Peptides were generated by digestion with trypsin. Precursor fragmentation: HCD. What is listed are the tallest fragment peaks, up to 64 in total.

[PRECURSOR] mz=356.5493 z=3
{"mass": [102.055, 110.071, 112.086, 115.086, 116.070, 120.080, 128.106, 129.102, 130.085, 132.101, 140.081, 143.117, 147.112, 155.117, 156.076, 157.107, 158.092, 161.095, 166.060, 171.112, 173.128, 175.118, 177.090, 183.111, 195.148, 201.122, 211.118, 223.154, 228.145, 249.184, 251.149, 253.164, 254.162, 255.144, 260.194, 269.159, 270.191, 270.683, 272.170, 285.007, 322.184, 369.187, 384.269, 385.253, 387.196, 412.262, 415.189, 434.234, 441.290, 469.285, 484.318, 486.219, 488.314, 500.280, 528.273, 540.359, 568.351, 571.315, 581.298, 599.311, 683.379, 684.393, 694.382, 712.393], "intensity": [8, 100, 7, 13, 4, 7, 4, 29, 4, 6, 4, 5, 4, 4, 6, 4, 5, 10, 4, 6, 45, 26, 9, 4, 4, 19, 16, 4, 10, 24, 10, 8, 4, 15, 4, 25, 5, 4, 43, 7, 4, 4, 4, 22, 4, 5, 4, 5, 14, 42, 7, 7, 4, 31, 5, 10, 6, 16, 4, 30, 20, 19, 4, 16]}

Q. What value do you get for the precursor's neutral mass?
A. The calculation (m/z − 1.00728) × 3 returns 1066.626 Da.

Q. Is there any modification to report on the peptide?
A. No reportable modification.

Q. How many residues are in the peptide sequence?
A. Residue count: 10.

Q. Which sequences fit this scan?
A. ARIAGVDIPR
Conf.: 0.99

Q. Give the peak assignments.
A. 272.170: y2 | 469.285: b5 | 500.280: y4 | 175.118: y1 | 385.253: y3 | 683.379: b7 | 211.118: b2-NH3 | 255.144: y2-NH3 | 441.290: a5 | 228.145: b2 | 540.359: a6 | 112.086: imm. R-NH3 | 568.351: b6 | 158.092: y1-NH3 | 412.262: b4 | 384.269: a4 | 254.162: y2-H2O | 157.107: y1-H2O

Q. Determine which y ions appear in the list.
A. y1, y2, y3 and y4.

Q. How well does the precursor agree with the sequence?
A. Theoretical m/z 356.5489; mass error +1.3 ppm.